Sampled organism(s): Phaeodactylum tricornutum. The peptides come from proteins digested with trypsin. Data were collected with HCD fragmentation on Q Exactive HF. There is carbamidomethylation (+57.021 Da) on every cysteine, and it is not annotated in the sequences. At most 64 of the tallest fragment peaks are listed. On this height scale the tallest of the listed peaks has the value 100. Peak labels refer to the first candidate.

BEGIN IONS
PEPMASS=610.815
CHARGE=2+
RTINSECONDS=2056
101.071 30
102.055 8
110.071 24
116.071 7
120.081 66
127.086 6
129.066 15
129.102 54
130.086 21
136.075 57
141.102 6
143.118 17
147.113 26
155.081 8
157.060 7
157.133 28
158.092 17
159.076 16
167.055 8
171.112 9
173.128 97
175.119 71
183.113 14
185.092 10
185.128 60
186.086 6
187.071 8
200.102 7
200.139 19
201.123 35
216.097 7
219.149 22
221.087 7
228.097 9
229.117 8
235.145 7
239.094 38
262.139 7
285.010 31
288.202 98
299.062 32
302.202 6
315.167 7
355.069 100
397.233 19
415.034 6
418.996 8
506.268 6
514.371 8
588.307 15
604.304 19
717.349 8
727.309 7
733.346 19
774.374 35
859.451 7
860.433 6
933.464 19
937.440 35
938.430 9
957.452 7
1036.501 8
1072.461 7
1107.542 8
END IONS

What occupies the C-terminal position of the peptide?
Arginine (R).

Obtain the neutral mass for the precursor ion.
Using (m/z − 1.00728) × 2, the mass is 1219.615 Da.

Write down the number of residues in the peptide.
Length: 11 residues.

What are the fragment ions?
y1 +R 175.119, y2 +L 288.202, y5 +GNE 588.307, y6 +E 717.349, y7 +G 774.374, y8 +Y 937.440, y9 +V 1036.501, y10 +A 1107.542, b2 +IA 185.128, y1-NH3 158.092, a2 157.133, immonium E 102.055, immonium Y 136.075

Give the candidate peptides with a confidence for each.
IAVYGEGNELR
Confidence: confident, 99%